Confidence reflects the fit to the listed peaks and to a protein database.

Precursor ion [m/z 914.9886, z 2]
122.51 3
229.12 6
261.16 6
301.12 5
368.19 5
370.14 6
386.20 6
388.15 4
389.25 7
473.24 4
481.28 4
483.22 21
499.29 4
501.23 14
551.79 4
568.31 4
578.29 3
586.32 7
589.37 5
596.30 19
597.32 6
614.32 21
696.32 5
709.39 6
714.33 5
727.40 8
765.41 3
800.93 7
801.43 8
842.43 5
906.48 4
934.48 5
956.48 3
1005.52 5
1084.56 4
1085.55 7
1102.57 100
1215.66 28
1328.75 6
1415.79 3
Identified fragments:
  1102.57 y10
  1215.66 y11
  614.32 b7
  483.22 b6-H2O
  596.30 b7-H2O
  501.23 b6
  727.40 b8
  801.43 y16 2+ M+1
  389.25 y3
  586.32 a7
  1085.55 y10-NH3
  800.93 y16 2+
  229.12 b2
  1328.75 y12
  709.39 b8-H2O
  261.16 y2
  934.48 y8
  1005.52 y9
  589.37 y5
  301.12 internal DAGG
  1084.56 y10-H2O
  906.48 prec-NH3 2+
  551.79 y10 2+
  473.24 a6
  765.41 y15 2+
  1415.79 y13
Proposed sequence: IDAGGSILPASEETVKNK
Confidence in the match: very strong, 99%
Modified residues: none
Elemental formula: C78H133N21O29
Monoisotopic mass: 1827.9578 Da
Precursor mass error: +2.6 ppm
Cleavages seen: 11 of 17
From protein: Beta-ketoacyl-[acyl-carrier-protein] synthase III (fabH, F0RGR7)

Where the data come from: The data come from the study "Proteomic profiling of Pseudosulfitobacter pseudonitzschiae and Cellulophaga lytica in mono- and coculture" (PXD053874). The study's record names Cellulophaga lytica and Pseudosulfitobacter pseudonitzschiae. Experimental condition: material: cells from agar colonies; medium: RMAR agar (1.2% agar). Enzymatic digestion was performed using trypsin. The fragmentation method was HCD, and the measurements were made on Orbitrap Exploris 480.